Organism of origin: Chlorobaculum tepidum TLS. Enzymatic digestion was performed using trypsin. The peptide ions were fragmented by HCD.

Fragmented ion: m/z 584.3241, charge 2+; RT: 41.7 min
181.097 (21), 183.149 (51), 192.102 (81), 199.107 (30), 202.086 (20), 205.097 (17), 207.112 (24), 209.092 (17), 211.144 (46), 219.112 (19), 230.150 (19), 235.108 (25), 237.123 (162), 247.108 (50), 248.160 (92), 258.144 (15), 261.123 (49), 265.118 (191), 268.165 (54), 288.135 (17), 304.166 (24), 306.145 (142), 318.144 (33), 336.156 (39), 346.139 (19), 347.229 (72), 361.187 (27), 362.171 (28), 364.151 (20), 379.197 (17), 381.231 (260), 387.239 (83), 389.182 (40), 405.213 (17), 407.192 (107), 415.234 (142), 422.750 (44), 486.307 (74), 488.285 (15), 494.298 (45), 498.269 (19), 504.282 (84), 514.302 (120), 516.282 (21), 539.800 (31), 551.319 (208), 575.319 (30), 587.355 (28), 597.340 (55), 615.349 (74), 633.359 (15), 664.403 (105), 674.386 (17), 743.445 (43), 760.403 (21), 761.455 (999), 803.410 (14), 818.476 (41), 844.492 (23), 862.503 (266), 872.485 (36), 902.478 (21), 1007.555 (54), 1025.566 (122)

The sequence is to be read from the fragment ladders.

The precursor has m/z 584.3241 and charge 2+, which gives a neutral mass of 1166.634 Da.

y ions in order from the C-terminus, measured from water plus a proton (19.018):
y2 248.160: +229.142 = perhaps K + T (order unknown)
y3 347.229: +99.069 = V
y4 494.298: +147.069 = F
y5 551.319: +57.021 = G
y6 664.403: +113.084 = L/I
y7 761.455: +97.052 = P
y8 862.503: +101.048 = T
y9 1025.566: +163.063 = Y
Delta (MH+ - last y): 142.07 = possibly A + A

Reading from the N-terminal end, the b series starts at a proton (1.007):
b? 306.145: +305.138 = unidentified residues
b? 407.192: +101.047 = T

These singly charged ions give only part of the sequence: [gap 142.07]YTPLGFV[gap 229.142]. L stands for leucine or isoleucine, which have the same mass.

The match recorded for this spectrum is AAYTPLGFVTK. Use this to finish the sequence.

Gap 142.07 -> AA (142.074)
Gap 229.142 -> TK (229.143)
The peptide's calculated mass is 1166.634 Da.

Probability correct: 0.99
Fragment assignments: int TP-H2O (181.097) | int PL-CO (183.149) | int TP (199.107) | int GF (205.097) | int AY-CO (207.112) | int PL (211.144) | y2-H2O (230.150) | int AY (235.108) | int YT-CO (237.123) | int YT-H2O (247.108) | y2 (248.160) | int YT (265.118) | int PLG (268.165) | b3-H2O (288.135) | int GFV (304.166) | b3 (306.145) | int AYT-H2O (318.144) | int AYT (336.156) | y3 (347.229) | int YTP (362.171) | a4 (379.197) | y7++ (381.231) | b4-H2O (389.182) | int GFVT (405.213) | b4 (407.192) | int PLGF (415.234) | y8-H2O++ (422.750) | y4 (494.298) | y9-H2O++ (504.282) | int PLGFV (514.302) | y10-H2O++ (539.800) | y5 (551.319) | p-H2O++ (575.319) | int PLGFVT (615.349) | y6 (664.403) | y7-H2O (743.445) | y7 (761.455) | b8-H2O (803.410) | y8-H2O (844.492) | y8 (862.503) | b9-H2O (902.478) | y9-H2O (1007.555) | y9 (1025.566)